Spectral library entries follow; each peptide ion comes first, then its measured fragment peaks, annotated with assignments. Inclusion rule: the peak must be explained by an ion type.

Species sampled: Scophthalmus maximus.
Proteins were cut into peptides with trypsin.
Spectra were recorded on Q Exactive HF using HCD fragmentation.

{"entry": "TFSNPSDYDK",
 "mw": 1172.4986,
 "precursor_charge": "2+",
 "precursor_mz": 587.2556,
 "moz": [120.081, 129.102, 130.086, 136.076, 147.113, 221.129, 249.125, 425.206, 724.314, 838.354, 925.390],
 "relInt": [37, 61, 11, 28, 27, 100, 25, 8, 61, 15, 72],
 "label": ["imm. F", "y1-H2O", "y1-NH3", "imm. Y", "y1", "a2", "b2", "y3", "y6", "y7", "y8"]}
P(correct): 0.99

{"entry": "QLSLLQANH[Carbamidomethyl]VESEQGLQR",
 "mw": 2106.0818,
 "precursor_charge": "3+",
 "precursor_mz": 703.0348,
 "moz": [110.071, 175.118, 201.123, 214.155, 242.151, 425.239, 522.784, 601.338, 620.302, 620.805, 636.834, 677.330, 697.034, 712.852, 767.862, 768.365, 776.873, 777.375, 817.405, 833.415, 889.954, 924.949, 933.479, 946.455, 1045.514],
 "relInt": [13, 20, 10, 44, 32, 19, 18, 14, 8, 9, 9, 18, 80, 35, 16, 49, 51, 58, 25, 60, 23, 17, 100, 42, 28],
 "label": ["imm. H", "y1", "LS internal", "a2", "b2", "b4-NH3", "b9-H2O++", "y5", "y10++", "y10++ isotope", "b11-H2O++", "y11++", "precursor-H2O+++", "y12++", "y13-H2O++", "y13-NH3++", "y13++", "y13++ isotope", "y7", "y14++", "y15++", "y16-NH3++", "y16++", "y8", "y9"]}
P(correct): 0.90